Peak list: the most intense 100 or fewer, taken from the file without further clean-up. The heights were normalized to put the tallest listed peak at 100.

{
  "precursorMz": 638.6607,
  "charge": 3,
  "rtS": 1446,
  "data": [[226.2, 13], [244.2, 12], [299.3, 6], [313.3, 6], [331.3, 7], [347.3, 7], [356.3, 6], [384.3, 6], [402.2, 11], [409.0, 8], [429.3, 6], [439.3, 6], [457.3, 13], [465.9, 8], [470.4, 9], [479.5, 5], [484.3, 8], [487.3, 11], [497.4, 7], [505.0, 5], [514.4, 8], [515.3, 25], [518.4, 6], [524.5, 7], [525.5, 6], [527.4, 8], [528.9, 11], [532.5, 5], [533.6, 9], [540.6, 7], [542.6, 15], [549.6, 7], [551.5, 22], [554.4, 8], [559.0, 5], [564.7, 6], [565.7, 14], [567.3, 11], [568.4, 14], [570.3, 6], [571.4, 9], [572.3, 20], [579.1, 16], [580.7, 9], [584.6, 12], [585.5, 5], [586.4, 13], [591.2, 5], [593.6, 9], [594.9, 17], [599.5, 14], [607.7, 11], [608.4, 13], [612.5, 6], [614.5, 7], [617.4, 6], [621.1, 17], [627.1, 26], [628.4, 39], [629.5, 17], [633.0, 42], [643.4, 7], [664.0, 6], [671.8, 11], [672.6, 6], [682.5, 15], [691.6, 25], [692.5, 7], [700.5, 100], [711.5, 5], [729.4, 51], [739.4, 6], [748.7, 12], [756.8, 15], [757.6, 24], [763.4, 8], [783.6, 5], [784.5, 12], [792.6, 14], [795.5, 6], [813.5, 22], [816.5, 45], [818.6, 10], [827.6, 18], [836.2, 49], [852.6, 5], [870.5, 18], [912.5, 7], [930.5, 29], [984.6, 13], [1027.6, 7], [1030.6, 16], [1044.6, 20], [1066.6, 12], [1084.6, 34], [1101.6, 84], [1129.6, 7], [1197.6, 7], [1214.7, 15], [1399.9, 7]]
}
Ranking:
1. DKSAIGGAIGNNSTGSHSLK (near certain)
Elemental formula: C78H132N26O30
Monoisotopic mass: 1912.9603 Da
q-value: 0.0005
Observed mass: 1912.960 Da
Annotated peaks: 226.2 [b2-H2O] | 244.2 [b2] | 313.3 [b3-H2O] | 331.3 [b3] | 347.3 [y3] | 384.3 [b4-H2O] | 402.2 [b4] | 465.9 [y9²⁺] | 497.4 [b5-H2O] | 515.3 [b5] | 528.9 [y17³⁺] | 551.5 [y11²⁺] | 571.4 [y5] | 572.3 [b6] | 593.6 [b13²⁺] | 607.7 [y12²⁺] | 628.4 [y6] | 629.5 [y6 isotope] | 633.0 [prec-H2O³⁺] | 643.4 [y13²⁺] | 700.5 [y15²⁺ or b8] | 711.5 [y7-H2O] | 729.4 [y7] | 784.5 [b17²⁺] | 792.6 [y17²⁺] | 795.5 [b9-H2O] | 813.5 [b9] | 816.5 [y8] | 836.2 [y18²⁺] | 852.6 [b10-H2O] | 870.5 [b10] | 912.5 [y9-H2O] | 930.5 [y9] | 984.6 [b11] | 1044.6 [y10] | 1084.6 [y11-NH3] | 1101.6 [y11] | 1197.6 [y12-NH3] | 1214.7 [y12] | 1399.9 [y15]

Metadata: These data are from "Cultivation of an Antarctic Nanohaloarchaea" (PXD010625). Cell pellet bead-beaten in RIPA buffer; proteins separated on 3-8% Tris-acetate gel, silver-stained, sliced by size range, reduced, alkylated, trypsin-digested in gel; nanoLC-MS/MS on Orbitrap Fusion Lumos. The sample: run type: fraction series; organism: Candidatus Nanohaloarchaeum antarcticus with Halorubrum lacusprofundi (enrichment co-culture); material: cells (whole cell protein extract); extract: SDS-PAGE gel slice, in-gel trypsin digest; fraction: gel slice 175-315 kDa. Protease for the digest: trypsin. The instrument used was Orbitrap Fusion Lumos. The fragment scans are low resolution (about ±0.5 m/z).